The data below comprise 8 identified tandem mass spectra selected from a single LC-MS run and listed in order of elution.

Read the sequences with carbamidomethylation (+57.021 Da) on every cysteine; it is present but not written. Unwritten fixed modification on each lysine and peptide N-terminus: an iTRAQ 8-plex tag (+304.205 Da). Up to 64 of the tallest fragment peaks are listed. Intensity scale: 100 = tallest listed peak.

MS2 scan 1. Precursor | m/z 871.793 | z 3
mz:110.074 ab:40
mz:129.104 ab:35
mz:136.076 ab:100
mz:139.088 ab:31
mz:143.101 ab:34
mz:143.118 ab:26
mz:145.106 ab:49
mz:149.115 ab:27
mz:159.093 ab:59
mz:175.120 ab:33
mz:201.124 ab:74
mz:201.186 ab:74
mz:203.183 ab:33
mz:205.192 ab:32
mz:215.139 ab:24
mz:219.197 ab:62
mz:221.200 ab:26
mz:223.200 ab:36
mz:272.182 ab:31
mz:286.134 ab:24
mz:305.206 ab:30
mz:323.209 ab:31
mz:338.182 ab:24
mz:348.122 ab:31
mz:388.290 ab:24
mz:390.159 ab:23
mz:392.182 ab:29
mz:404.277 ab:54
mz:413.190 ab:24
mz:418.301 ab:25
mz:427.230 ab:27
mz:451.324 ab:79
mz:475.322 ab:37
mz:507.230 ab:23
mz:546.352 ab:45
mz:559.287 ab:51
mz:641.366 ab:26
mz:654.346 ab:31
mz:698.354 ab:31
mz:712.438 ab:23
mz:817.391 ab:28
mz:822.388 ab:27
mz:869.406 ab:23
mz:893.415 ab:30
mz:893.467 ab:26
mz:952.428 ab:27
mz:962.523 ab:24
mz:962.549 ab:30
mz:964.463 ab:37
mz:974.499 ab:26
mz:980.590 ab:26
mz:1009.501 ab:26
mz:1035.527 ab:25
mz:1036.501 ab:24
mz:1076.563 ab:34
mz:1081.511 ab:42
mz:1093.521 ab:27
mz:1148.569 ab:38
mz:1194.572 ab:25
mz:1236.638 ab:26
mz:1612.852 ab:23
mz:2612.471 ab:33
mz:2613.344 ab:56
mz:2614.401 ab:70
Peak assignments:
mz,ion
175.120,y_1
980.590,y_5
698.354,y_9²⁺
404.277,b_1
475.322,b_2
546.352,b_3
1076.563,b_7
962.549,y_5-H2O
2613.344,parent
159.093,imm(W)
Proposed sequence: VAAWSAWAADQGDFEKPR - probable, 90%
Intensity explained: 18%; Bond coverage: 7 of 17; Protein match: SH3 domain-containing protein (EPS8, A0ABI7Z1D7)

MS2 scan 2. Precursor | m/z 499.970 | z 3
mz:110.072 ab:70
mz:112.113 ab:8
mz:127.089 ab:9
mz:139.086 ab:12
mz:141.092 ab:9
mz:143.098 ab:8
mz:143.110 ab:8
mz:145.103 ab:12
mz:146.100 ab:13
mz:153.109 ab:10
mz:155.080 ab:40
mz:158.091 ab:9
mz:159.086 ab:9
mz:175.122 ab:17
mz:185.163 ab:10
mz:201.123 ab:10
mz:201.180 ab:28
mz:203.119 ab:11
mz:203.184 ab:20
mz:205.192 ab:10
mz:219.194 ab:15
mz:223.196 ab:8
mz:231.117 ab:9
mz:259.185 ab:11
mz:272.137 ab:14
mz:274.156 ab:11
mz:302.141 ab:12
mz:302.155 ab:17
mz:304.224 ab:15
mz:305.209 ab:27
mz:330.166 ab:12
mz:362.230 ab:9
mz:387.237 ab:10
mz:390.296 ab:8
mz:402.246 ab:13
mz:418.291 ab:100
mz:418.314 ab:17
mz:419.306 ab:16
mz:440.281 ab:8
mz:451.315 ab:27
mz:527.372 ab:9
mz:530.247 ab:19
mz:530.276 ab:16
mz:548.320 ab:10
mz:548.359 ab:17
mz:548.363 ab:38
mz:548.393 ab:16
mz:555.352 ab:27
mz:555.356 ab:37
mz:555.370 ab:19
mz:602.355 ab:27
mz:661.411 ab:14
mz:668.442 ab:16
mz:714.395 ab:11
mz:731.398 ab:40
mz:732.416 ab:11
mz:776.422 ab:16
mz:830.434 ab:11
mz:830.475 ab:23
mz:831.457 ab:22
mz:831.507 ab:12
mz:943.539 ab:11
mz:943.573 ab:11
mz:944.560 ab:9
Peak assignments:
mz,ion
175.122,y_1
402.246,y_3
602.355,y_5
731.398,y_6
830.475,y_7
943.573,y_8
418.291,b_1
555.356,b_2
668.442,b_3
158.091,y_1-NH3
272.137,y_2-NH3
390.296,a_1
330.166,int. ESL
110.072,imm(H)
Proposed sequence: LHLVESLLNR - secure, 99%
Intensity explained: 35%; Bond coverage: 7 of 9; Protein match: Ecm29 proteasome adaptor and scaffold (ECPAS, A0ABI7WG39)

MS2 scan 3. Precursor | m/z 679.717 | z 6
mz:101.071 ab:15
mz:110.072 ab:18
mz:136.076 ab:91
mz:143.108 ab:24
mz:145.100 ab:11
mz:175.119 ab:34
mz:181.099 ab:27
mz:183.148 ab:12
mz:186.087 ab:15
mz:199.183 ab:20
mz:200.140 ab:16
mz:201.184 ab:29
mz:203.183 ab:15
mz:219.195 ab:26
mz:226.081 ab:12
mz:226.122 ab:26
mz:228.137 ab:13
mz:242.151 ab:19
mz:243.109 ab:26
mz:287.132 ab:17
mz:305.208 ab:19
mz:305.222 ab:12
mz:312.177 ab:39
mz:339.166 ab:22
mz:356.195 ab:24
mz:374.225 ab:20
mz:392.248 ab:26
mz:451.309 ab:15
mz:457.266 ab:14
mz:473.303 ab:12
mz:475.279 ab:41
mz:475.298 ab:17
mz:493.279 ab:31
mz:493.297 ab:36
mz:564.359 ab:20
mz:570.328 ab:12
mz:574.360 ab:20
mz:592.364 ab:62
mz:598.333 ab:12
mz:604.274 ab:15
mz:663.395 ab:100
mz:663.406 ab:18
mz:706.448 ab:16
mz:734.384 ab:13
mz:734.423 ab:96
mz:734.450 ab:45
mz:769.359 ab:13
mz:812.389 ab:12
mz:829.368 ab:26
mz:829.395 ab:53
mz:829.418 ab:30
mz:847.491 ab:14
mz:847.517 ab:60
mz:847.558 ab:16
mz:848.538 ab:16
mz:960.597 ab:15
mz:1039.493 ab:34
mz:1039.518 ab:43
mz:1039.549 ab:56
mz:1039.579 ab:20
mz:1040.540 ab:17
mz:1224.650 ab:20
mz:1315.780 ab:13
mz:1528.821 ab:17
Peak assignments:
mz,ion
175.119,y_1
312.177,y_2
604.274,y_4
829.395,y_6
1039.518,y_8
392.248,b_1
493.297,b_2
592.364,b_3
663.395,b_4
734.423,b_5
847.517,b_6
960.597,b_7
1315.780,b_10
475.279,b_2-H2O
574.360,b_3-H2O
564.359,a_3
186.087,int. GQ
242.151,int. LQ
243.109,int. QN
287.132,int. TGQ
101.071,imm(Q)
110.072,imm(H)
136.076,imm(Y)
Proposed sequence: STVAALLQNLYQPTTGQLLLDGKPLPQYEHR - probable, 90%
Intensity explained: 51%; Bond coverage: 13 of 30; Protein match: Antigen peptide transporter 1 (TAP1, M3WC96)

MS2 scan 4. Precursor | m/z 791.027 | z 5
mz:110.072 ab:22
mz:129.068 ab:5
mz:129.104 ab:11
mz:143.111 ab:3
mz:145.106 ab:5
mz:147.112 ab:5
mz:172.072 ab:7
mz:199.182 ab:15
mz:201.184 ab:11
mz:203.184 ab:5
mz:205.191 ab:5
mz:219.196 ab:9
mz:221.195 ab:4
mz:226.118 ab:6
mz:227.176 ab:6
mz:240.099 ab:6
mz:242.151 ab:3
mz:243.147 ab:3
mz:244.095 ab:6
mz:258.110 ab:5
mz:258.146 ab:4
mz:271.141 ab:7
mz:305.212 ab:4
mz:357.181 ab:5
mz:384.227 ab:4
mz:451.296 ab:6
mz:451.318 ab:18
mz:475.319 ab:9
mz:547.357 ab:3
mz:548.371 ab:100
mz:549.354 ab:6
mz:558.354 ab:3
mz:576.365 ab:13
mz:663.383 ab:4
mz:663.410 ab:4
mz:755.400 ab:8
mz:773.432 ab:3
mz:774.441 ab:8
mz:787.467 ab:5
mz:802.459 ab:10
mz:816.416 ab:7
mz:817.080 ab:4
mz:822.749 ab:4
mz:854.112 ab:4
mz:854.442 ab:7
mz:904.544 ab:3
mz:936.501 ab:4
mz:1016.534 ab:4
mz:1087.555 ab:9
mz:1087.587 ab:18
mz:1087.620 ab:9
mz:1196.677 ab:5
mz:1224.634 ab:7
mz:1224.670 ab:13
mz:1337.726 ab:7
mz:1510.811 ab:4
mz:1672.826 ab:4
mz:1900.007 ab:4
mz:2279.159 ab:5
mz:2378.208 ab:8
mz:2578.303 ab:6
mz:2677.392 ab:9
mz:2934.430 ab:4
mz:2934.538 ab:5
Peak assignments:
mz,ion
451.318,y_1
548.371,y_2
663.410,y_3
904.544,y_5
787.467,y_11²⁺
475.319,b_2
576.365,b_3
802.459,b_5
1087.587,b_8
1224.670,b_9
1337.726,b_10
755.400,b_12²⁺
1672.826,b_13
1900.007,b_15
2279.159,b_19
2378.208,b_20
2578.303,b_22
2677.392,b_23
2934.538,b_25
1016.534,b_26³⁺
773.432,y_4-H2O
774.441,y_4-NH3
558.354,b_3-H2O
199.182,int. LL-CO
227.176,int. LL
240.099,int. EQ-H2O
242.151,int. QL
244.095,int. QD
258.110,int. EQ
110.072,imm(H)
305.212,tag ion
Proposed sequence: GLTPEVADHIGDYVQQHGGVSLVEQLLQDPK - secure, 99%
Intensity explained: 64%; Bond coverage: 18 of 30; Protein match: Histidine--tRNA ligase, cytoplasmic (HARS1, A0ABI8AAL7)

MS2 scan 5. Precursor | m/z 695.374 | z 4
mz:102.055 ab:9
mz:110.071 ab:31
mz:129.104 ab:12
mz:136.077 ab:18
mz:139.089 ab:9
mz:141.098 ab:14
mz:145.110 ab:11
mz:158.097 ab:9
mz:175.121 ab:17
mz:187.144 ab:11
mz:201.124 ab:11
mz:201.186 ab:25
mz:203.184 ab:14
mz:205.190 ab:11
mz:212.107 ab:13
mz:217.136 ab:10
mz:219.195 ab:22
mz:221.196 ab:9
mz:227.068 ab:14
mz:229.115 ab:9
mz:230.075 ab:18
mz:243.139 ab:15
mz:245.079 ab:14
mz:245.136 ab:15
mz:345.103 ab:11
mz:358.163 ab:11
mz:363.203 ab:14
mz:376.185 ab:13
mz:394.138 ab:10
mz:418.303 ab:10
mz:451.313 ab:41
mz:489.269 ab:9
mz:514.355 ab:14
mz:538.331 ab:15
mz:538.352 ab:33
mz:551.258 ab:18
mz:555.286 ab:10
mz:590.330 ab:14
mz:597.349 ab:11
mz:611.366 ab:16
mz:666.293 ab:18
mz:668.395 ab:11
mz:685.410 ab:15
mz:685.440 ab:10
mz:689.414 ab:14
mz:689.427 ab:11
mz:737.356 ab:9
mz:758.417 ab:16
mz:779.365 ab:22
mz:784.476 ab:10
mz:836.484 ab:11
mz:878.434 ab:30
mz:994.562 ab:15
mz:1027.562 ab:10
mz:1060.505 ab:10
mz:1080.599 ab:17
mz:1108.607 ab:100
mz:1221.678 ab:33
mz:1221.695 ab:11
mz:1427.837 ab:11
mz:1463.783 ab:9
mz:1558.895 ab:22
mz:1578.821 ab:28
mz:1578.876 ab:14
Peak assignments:
mz,ion
451.313,y_1
538.352,y_2
685.410,y_3
689.427,b_3
836.484,b_4
994.562,b_6
1108.607,b_7
1221.695,b_8
1578.821,b_11
668.395,y_3-NH3
489.269,b_6-NH3²⁺
358.163,int. IED
376.185,int. LDF
102.055,imm(E)
Proposed sequence: RLDFTGNLIEDIEDGTFSK - secure, 99%
Intensity explained: 30%; Bond coverage: 9 of 18; Protein match: Mimecan (OGN, A0ABI7X2D5)

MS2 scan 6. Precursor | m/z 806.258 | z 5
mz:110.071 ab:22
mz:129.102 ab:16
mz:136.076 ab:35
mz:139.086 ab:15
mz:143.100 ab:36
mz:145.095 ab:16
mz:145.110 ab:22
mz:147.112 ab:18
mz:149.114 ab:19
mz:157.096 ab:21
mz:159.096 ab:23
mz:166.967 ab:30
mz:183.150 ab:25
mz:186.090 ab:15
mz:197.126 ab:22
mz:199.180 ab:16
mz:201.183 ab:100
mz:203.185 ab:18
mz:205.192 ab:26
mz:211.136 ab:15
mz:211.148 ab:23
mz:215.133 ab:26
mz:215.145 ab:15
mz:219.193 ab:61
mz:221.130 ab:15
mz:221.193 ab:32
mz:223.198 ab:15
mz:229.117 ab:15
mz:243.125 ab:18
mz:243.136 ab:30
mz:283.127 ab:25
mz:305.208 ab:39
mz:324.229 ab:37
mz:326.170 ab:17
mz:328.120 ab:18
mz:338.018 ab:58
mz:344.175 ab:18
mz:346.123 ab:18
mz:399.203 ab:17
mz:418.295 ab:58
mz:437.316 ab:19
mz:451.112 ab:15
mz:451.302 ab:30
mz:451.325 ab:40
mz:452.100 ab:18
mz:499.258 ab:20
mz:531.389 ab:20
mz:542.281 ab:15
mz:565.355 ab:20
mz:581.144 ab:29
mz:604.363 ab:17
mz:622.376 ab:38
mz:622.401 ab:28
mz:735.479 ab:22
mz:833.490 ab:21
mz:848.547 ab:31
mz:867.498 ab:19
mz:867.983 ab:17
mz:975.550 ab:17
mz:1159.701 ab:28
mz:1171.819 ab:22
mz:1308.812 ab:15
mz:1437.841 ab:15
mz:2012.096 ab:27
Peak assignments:
mz,ion
451.325,y_1
565.355,y_2
622.376,y_3
735.479,y_4
848.547,y_5
418.295,b_1
531.389,b_2
1308.812,b_6
1437.841,b_7
833.490,b_9²⁺
867.983,b_10-H2O²⁺
Proposed sequence: LLESKEELDSLM[Oxidation]TDETIANVPILILGNK - probable, 90%
Intensity explained: 18%; Bond coverage: 10 of 27; Protein match: small monomeric GTPase (SAR1B, A0ABI7ZJK9)

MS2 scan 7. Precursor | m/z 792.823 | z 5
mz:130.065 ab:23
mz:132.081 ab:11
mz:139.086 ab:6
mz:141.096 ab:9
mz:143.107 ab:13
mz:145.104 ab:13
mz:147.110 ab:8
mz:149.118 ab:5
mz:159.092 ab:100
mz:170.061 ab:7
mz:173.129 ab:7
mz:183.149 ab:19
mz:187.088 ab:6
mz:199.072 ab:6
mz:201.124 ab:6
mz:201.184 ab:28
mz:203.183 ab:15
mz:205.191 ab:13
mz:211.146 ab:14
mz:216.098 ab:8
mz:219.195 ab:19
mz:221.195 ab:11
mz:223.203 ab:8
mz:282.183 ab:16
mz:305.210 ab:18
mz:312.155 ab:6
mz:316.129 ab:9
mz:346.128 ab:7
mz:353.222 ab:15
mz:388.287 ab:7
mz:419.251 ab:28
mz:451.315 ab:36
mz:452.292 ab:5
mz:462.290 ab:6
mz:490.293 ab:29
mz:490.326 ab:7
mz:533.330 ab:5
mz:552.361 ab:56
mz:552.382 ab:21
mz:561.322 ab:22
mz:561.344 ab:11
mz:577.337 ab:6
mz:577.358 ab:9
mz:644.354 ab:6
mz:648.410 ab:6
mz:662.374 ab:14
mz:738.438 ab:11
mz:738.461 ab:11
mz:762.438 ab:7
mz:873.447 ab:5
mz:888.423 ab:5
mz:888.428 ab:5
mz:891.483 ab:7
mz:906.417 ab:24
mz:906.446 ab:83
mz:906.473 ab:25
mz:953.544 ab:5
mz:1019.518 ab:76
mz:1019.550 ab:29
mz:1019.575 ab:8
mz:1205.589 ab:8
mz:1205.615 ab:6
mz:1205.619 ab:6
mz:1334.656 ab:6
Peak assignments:
mz,ion
451.315,y_1
552.361,y_2
738.438,y_3
953.544,y_5
419.251,b_1
490.293,b_2
561.322,b_3
662.374,b_4
906.446,b_6
1019.518,b_7
1205.615,b_8
1334.656,b_9
644.354,b_4-H2O
888.428,b_6-H2O
462.290,a_2
533.330,a_3
173.129,int. SL-CO
201.124,int. SL
216.098,int. NT
316.129,int. WE
490.326,int. GK
577.358,int. SGK
159.092,imm(W)
305.210,tag ion
Proposed sequence: NAATEDLWESLENASGKPIAAVMNTWTK - probable, 90%
Intensity explained: 54%; Bond coverage: 12 of 27; Protein match: Aminopeptidase (NPEPPS, A0ABI7XWW4)

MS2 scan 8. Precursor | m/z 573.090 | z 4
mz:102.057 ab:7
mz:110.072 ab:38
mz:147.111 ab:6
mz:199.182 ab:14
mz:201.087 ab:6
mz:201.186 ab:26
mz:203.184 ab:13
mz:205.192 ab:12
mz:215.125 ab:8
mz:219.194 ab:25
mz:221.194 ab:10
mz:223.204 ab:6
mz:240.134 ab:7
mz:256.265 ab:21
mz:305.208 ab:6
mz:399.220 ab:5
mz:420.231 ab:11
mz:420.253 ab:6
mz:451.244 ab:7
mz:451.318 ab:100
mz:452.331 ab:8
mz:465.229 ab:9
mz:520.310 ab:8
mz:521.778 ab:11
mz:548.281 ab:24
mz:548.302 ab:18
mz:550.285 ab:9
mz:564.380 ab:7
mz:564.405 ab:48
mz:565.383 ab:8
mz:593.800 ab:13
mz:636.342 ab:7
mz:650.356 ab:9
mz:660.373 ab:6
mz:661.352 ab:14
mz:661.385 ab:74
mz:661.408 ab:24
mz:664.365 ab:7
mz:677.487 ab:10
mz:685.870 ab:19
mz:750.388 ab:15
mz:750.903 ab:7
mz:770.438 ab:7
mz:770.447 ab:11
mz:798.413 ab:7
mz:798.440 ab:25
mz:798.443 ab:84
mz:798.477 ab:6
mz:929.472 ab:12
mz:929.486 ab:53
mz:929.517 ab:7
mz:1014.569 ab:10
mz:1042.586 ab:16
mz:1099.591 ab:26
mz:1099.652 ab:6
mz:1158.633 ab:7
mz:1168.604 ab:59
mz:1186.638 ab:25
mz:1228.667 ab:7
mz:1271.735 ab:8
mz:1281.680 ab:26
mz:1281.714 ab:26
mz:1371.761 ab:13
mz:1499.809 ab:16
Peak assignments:
mz,ion
451.318,y_1
564.405,y_2
677.487,y_3
420.231,b_1
548.302,b_3
661.385,b_4
798.440,b_5
929.486,b_6
1042.586,b_7
521.778,b_7²⁺
1099.591,b_8
1186.638,b_9
650.356,b_10²⁺
685.870,b_11²⁺
1499.809,b_12
750.388,b_12²⁺
1168.604,b_9-H2O
1281.680,b_10-H2O
520.310,a_3
770.447,a_5
1014.569,a_7
1158.633,a_9
201.087,int. AE
102.057,imm(E)
110.072,imm(H)
Proposed sequence: DGALHMIGSLAEILLK - secure, 99%
Intensity explained: 56%; Bond coverage: 14 of 15; Protein match: Importin N-terminal domain-containing protein (IPO7, A0ABI7Y290)

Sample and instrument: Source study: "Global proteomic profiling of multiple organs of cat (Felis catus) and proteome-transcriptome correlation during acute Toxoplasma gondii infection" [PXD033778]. Source organism: Felis catus. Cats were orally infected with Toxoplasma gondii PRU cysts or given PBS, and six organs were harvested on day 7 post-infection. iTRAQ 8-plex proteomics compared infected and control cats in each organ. Proteins were proteolysed with trypsin. What were the spectra measured on? TripleTOF 5600.